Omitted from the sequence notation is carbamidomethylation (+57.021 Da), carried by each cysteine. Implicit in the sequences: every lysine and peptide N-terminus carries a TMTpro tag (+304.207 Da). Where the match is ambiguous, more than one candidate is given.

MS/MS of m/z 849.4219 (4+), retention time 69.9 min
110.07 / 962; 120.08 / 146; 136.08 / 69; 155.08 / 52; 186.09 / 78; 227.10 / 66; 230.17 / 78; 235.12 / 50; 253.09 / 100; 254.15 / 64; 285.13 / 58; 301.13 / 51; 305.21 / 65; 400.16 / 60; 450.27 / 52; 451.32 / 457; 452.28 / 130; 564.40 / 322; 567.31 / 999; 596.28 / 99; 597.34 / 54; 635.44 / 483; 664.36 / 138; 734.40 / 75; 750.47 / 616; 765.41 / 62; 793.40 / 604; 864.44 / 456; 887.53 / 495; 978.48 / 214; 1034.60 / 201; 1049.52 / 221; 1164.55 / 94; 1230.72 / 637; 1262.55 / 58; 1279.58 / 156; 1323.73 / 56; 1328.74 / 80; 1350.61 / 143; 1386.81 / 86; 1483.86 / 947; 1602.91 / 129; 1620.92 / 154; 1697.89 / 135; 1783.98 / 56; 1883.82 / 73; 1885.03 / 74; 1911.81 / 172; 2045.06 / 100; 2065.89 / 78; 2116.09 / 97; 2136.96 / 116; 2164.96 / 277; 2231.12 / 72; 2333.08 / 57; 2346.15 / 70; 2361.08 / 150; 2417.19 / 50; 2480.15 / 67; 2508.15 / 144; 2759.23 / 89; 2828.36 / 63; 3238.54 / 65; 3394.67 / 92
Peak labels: 451.32 = y1 +K; 564.40 = y2 +L; 635.44 = y3 +A; 750.47 = y4 +D; 887.53 = y5 +H; 1034.60 = y6 +F; 1230.72 = y8 +PV; 1386.81 = y10 +GV; 1483.86 = y11 +P; 1620.92 = y12 +H; 1783.98 = y13 +Y; 1885.03 = y14 +T; 2045.06 = y15 +C; 2116.09 = y16 +A; 2231.12 = y17 +D; 2346.15 = y18 +D; 2417.19 = y19 +A; 2828.36 = y23; 452.28 = b1 +F; 567.31 = b2 +D; 664.36 = b3 +P; 793.40 = b4 +E; 864.44 = b5 +A; 978.48 = b6 +N; 1049.52 = b7 +A; 1164.55 = b8 +D; 1279.58 = b9 +D; 1350.61 = b10 +A; 1911.81 = b14; 2065.89 = b16 +PG; 2164.96 = b17 +V; 2361.08 = b19 +PV; 2508.15 = b20 +F; 1602.91 = y12-H2O; 1262.55 = b9-NH3; 765.41 = a4; 1883.82 = a14; 2136.96 = a17; 2333.08 = a19; 2480.15 = a20; 3394.67 = parent; 155.08 = int(PG); 186.09 = int(AN); 227.10 = int(PE); 235.12 = int(HP); 253.09 = int(HD); 254.15 = int(PGV); 285.13 = int(FH); 301.13 = int(YH); 400.16 = int(FHD); 450.27 = int(PGVPV); 596.28 = int(PVFHD); 597.34 = int(PGVPVF); 110.07 = imm H; 120.08 = imm F; 136.08 = imm Y; 305.21 = whole tag
Ranked matches:
#1 FDPEANADDACTYHPGVPVFHDALK 0.99
Elemental formula: C140[13C]14H226N34[15N]4O46S
Explained intensity: 95%
Bond coverage: 23 of 24
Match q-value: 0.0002
Protein: Cysteine and histidine-rich domain-containing protein 1 (Chordc1, D4A4T9)
Position in protein: 14-38
Protein's organism: Rattus norvegicus

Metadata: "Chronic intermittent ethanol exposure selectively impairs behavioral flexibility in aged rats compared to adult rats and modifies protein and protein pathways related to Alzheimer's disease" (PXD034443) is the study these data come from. Organism of origin: Rattus norvegicus. Recorded for this sample: material: hippocampus; time: young adult (8 weeks old at start); tmt mix: ethanol gavage and water gavage rats; fraction: 21. Protein digestion was performed with trypsin. The data come from Q Exactive HF.